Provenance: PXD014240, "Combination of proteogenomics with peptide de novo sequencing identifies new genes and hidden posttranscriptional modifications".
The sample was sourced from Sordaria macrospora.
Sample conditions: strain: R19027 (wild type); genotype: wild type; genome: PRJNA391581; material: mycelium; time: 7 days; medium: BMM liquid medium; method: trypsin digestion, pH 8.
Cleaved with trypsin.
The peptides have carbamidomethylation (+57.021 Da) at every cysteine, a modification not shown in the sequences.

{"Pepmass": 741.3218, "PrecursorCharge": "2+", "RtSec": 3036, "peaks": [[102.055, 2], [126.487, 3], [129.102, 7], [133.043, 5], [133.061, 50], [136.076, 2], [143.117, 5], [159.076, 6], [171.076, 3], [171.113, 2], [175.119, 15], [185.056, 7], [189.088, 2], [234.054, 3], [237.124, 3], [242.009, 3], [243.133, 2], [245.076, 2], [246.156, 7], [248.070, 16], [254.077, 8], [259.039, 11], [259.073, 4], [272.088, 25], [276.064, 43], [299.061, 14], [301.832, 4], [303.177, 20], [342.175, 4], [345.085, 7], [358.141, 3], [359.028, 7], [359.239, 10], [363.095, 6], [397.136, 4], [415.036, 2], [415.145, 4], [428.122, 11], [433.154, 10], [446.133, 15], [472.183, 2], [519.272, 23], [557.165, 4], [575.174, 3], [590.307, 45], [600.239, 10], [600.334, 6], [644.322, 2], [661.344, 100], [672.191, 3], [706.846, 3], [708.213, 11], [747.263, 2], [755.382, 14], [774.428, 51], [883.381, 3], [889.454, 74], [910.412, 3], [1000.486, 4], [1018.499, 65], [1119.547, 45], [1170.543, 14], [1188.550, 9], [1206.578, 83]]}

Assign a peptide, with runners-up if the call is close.
DCSTEDIAACLAR
Chance of being right: 99%
Lower-ranked matches: n/a

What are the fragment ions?
175.119 y1+ +R; 246.156 y2+ +A; 359.239 y3+ +L; 519.272 y4+ +C; 590.307 y5+ +A; 661.344 y6+ +A; 774.428 y7+ +I; 889.454 y8+ +D; 1018.499 y9+ +E; 1119.547 y10+ +T; 1206.578 y11+ +S; 276.064 b2+ +DC; 363.095 b3+ +S; 708.213 b6+ +TED; 644.322 y6-NH3+; 1000.486 y9-H2O+; 345.085 b3-H2O+; 446.133 b4-H2O+; 575.174 b5-H2O+; 248.070 a2+; 171.076 ST-H2O internal; 189.088 ST internal; 245.076 ED internal; 433.154 STED internal; 102.055 Imm-E; 133.043 Imm-C(cam)

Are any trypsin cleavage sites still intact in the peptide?
No.

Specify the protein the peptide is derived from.
Heterokaryon incompatibility domain-containing protein (SMACR_09320, A0A8S8ZLB9), residues 51 to 63.

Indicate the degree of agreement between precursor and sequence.
The expected m/z is 741.3216, making the error +0.3 ppm.

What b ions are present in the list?
b2, b3 and b6.